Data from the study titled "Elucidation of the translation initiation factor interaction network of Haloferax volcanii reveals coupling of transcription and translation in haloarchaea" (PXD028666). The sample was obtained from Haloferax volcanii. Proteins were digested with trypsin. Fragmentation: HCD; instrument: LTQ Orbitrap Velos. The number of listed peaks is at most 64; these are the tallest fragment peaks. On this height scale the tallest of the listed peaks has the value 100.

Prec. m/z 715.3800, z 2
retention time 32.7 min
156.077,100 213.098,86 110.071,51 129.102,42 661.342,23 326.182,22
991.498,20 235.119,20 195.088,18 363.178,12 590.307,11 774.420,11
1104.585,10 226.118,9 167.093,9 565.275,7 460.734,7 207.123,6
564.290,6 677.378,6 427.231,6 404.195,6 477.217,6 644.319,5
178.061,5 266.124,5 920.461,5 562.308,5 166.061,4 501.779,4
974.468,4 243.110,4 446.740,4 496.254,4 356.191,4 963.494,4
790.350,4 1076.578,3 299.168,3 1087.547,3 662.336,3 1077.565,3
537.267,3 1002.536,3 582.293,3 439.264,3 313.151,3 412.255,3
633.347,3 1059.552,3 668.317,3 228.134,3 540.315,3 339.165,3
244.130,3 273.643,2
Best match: SDKPHQNLAIIGH
Conf.: 99%
Competing matches: none
Elemental formula: C62H100N20O19; Calculated monoisotopic mass: 1428.7474 Da; Intensity explained: 75%; Backbone bonds with an ion: 8 of 12; Precursor neutral mass: 1428.745 Da; Peptide ends: one end was not made by the enzyme; Stretches of unproven order: S1-P4, Q6-N7
Fragment annotation:
156.077,100(y_1) 213.098,86(y_2) 110.071,51(immonium H) 129.102,42(?) 661.342,23(PHQNLA internal) 326.182,22(y_3)
991.498,20(b_9) 235.119,20(PH internal) 195.088,18(y_2-18) 363.178,12(PHQ internal) 590.307,11(PHQNL internal) 774.420,11(?)
1104.585,10(b_10) 226.118,9(?) 167.093,9(?) 565.275,7(b_5) 460.734,7(b_8^2) 207.123,6(PH-28 internal)
564.290,6(?) 677.378,6(?) 427.231,6(QNLA internal) 404.195,6(b_7^2) 477.217,6(?) 644.319,5(?)
178.061,5(?) 266.124,5(HQ internal) 920.461,5(b_8) 562.308,5(?) 166.061,4(?) 501.779,4(y_9^2)
974.468,4(b_9-17) 243.110,4(QN internal) 446.740,4(?) 496.254,4(b_9^2) 356.191,4(?) 963.494,4(?)
790.350,4(b_7-17) 1076.578,3(?) 299.168,3(?) 1087.547,3(b_10-17) 662.336,3(?) 1077.565,3(?)
537.267,3(?) 1002.536,3(y_9) 582.293,3(?) 439.264,3(y_4) 313.151,3(b_3-18) 412.255,3(NLAI internal)
633.347,3(?) 1059.552,3(?) 668.317,3(?) 228.134,3(NL internal) 540.315,3(?) 339.165,3(?)
244.130,3(DK internal) 273.643,2(?)